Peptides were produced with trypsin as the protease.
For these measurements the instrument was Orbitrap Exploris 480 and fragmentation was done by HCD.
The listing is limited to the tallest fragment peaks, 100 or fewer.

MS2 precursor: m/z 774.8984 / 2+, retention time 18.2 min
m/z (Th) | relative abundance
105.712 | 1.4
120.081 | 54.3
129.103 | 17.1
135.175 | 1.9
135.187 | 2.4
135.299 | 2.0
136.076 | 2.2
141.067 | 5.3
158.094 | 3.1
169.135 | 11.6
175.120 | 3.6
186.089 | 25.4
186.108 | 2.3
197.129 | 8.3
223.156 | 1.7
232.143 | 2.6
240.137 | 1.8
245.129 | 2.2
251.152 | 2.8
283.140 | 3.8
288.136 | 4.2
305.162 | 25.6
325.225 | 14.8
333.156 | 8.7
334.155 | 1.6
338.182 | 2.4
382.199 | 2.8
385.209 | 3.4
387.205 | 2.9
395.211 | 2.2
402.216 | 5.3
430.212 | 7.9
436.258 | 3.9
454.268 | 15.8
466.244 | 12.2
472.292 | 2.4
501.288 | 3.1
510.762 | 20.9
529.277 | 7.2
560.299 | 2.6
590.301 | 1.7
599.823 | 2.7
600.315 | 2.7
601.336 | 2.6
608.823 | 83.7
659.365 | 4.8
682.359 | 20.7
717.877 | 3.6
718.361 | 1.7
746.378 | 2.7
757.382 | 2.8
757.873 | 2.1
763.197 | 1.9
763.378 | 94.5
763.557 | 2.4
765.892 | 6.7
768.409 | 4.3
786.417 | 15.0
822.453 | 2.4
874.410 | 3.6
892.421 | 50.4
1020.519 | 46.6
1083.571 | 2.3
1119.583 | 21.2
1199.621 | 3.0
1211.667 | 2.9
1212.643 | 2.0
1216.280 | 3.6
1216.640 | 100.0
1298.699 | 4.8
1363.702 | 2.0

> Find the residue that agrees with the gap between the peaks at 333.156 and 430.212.
The separation is 97.056, consistent with proline (P) at residue mass 97.053.

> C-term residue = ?
Arginine, symbol R.

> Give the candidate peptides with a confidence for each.
GGAFPVKEPAEAYGR [confident, 99%]

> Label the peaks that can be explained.
120.081	imm F
136.076	imm Y
158.094	a3
169.135	int. PV-CO
175.120	y1
186.089	b3
197.129	int. PV
232.143	y2
245.129	int. FP
305.162	a4
325.225	int. PVK
333.156	b4
395.211	y3
402.216	a5
430.212	b5
454.268	int. PVKE
466.244	y4
472.292	int. FPVK
501.288	a6
510.762	y9 2+
529.277	b6
560.299	y10 2+
599.823	y11-H2O 2+
600.315	y11-NH3 2+
608.823	y11 2+
682.359	y12 2+
717.877	y13 2+
763.378	y7
765.892	precursor-H2O 2+
768.409	b8-H2O
786.417	b8
874.410	y8-H2O
892.421	y8
1020.519	y9
1119.583	y10
1199.621	y11-NH3
1216.640	y11
1363.702	y12

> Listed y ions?
y1, y2, y3, y4, y7, y8, y9, y10, y11, y12 and y13.

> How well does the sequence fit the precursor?
Compared with the calculated m/z (774.8939), the error amounts to +5.8 ppm.

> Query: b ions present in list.
b3, b4, b5, b6 and b8.

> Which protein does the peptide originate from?
Phage repressor protein (C3Y92_11350, A0A4P6HKM5, Solidesulfovibrio carbinolicus), residues 86 to 100.